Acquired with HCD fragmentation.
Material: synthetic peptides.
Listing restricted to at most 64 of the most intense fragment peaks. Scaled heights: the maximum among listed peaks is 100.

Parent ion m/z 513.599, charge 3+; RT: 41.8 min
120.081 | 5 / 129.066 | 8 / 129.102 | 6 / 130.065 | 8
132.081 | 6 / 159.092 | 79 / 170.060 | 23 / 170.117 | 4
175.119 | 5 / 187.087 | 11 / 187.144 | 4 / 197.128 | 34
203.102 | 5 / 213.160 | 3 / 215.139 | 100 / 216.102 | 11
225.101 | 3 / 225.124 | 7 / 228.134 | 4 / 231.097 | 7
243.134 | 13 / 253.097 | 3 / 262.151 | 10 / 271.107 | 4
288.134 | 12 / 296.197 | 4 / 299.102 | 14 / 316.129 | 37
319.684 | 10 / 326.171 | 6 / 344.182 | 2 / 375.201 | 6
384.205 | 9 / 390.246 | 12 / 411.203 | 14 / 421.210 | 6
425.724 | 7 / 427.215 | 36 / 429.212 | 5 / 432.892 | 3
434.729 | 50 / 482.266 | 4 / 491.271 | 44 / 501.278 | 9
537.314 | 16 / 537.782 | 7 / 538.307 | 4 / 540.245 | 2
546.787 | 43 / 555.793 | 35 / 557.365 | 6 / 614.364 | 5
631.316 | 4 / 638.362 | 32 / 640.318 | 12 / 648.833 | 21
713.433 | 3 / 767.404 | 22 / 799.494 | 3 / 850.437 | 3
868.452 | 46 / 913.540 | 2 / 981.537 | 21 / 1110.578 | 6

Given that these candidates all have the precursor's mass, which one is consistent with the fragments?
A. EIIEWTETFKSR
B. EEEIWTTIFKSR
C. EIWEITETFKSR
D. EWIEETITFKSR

Candidate C, EIWEITETFKSR. Matches among the b and y ions: 12 for A, 4 for B, 17 for C and 12 for D.

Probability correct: 0.99
Peak labels:
215.139  a2
159.092  immonium W
434.729  y7(2+)
868.452  y7
491.271  y8(2+)
546.787  y9-H2O(2+)
316.129  int WE
555.793  y9(2+)
638.362  y5
767.404  y6
981.537  y8
648.833  y10(2+)
537.314  y4
411.203  b3-H2O
243.134  b2
640.318  y10-NH3(2+)
288.134  int WE-CO
390.246  y3
319.684  y5(2+)
262.151  y2
384.205  y6(2+)
425.724  y7-H2O(2+)
225.124  b2-H2O
231.097  int TE
1110.578  y9
375.201  y6-H2O(2+)
326.171  int EIT-H2O
175.119  y1
120.081  immonium F
203.102  int TE-CO
429.212  b3
482.266  y8-H2O(2+)
432.892  y10(3+)
850.437  y7-H2O
540.245  b4-H2O
344.182  int EIT